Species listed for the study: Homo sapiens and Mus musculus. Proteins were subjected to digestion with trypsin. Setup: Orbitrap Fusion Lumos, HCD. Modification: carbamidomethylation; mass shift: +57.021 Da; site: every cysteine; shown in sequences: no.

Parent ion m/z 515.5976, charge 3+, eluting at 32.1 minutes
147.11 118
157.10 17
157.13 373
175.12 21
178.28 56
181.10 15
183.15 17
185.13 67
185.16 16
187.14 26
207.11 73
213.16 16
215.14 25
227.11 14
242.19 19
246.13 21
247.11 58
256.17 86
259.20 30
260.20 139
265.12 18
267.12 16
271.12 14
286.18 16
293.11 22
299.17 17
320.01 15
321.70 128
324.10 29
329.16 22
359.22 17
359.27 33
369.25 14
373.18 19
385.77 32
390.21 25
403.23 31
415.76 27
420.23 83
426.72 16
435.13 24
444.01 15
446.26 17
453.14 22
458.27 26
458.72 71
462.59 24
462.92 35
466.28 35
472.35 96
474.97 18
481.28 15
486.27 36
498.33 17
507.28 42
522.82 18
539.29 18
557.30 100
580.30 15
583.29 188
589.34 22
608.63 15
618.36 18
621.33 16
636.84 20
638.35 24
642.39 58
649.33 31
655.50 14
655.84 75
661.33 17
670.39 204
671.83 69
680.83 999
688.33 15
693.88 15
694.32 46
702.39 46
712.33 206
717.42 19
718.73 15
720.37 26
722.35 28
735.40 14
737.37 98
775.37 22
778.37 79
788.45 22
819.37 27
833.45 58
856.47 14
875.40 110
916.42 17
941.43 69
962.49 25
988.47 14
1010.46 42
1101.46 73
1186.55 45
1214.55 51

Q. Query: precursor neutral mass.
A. 1543.771 Da, which is the difference m/z − 1.00728 multiplied by 3.

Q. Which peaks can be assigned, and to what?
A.
y10^2+: 680.83
a2: 157.13
y5: 712.33
b6: 670.39
y4: 583.29
y2: 260.20
y1: 147.11
y6: 875.40
b5: 557.30
y11^2+: 737.37
y3: 420.23
y10-18^2+: 671.83
b2: 185.13
a6: 642.39
b7: 833.45
y5-18: 694.32
int(ISRE): 486.27
int(YC): 324.10
b8: 962.49
int(EYC-18): 435.13
int(EYC): 453.14
int(YE): 293.11
int(SRE): 373.18
y2-18: 242.19
int(YE-28): 265.12
y7: 988.47

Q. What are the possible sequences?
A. {"AISRELYEYCIK": "confident"}

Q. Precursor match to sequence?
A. Calculated m/z 515.5974 implies an error of +0.3 ppm.

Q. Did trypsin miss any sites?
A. The peptide has 1, after R4.

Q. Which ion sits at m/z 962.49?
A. Assignment for m/z 962.49: b8, i.e. the first 8 residues (AISRELYE), charge 1+.

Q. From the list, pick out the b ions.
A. b2, b5, b6, b7 and b8.